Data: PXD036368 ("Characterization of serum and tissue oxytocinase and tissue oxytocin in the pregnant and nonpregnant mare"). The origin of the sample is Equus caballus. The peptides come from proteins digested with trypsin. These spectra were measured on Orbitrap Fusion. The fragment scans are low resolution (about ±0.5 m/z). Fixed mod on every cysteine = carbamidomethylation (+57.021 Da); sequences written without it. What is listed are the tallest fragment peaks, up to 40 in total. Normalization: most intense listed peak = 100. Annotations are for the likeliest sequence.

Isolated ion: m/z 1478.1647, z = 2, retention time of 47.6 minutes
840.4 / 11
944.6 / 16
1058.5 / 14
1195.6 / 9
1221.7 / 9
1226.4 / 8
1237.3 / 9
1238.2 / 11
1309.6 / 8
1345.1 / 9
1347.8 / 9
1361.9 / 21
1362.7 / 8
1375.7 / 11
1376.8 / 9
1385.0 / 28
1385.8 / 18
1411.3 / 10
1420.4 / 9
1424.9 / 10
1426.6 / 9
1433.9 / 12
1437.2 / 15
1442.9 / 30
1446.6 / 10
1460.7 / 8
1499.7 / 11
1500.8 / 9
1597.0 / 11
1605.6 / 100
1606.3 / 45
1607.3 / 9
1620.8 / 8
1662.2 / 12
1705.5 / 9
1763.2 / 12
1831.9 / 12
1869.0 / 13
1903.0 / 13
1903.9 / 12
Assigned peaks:
840.4: y8
944.6: b8
1058.5: b9
1195.6: y12
1221.7: b10
1309.6: y13
1433.9: b25^2
1499.7: b12
1500.8: b12+i
1831.9: b15
1903.0: b16
1903.9: b16+i
Match: VSPDRIYINYYDM[+15.9949]NAANVGWN[+0.9840]GSTFA
Confidence in the match: 0.75